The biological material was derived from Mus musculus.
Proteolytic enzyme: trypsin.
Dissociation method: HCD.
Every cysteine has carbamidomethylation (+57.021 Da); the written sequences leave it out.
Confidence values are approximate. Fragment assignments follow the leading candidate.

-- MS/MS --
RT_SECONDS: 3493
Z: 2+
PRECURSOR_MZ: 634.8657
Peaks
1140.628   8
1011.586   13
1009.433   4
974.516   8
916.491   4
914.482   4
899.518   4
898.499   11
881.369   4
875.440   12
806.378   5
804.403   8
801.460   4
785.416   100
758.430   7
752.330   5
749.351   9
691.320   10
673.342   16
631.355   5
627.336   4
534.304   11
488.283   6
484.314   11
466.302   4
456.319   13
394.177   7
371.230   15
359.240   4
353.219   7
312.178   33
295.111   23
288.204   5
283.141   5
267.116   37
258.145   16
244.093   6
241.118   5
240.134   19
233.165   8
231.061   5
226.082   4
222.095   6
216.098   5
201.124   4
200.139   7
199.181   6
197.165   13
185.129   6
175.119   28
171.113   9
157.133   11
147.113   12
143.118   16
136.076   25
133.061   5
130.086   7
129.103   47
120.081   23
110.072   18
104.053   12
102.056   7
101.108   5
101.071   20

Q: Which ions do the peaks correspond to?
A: 175.119 = y_1 +R, 288.204 = y_2 +L, 359.240 = y_3 +A, 488.283 = y_4 +E, 785.416 = y_7 +PAE, 898.499 = y_8 +I, 1011.586 = y_9 +L, 1140.628 = y_10 +E, 258.145 = b_2 +KE, 371.230 = b_3 +L, 484.314 = b_4 +I, 240.134 = b_2-H2O, 241.118 = b_2-NH3, 353.219 = b_3-H2O, 466.302 = b_4-H2O, 101.108 = a_1, 456.319 = a_4, 102.056 = E immonium

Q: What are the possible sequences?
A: {"KELIPAEEALR": "99%"}

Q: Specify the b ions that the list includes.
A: b2, b3 and b4.

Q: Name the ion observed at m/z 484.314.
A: The peak at m/z 484.314 belongs to b_4, i.e. the first 4 residues (KELI), charge 1+.

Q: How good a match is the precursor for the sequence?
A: The calculated m/z is 634.8641, so the error is +2.6 ppm.

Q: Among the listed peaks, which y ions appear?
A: y1, y2, y3, y4, y7, y8, y9 and y10.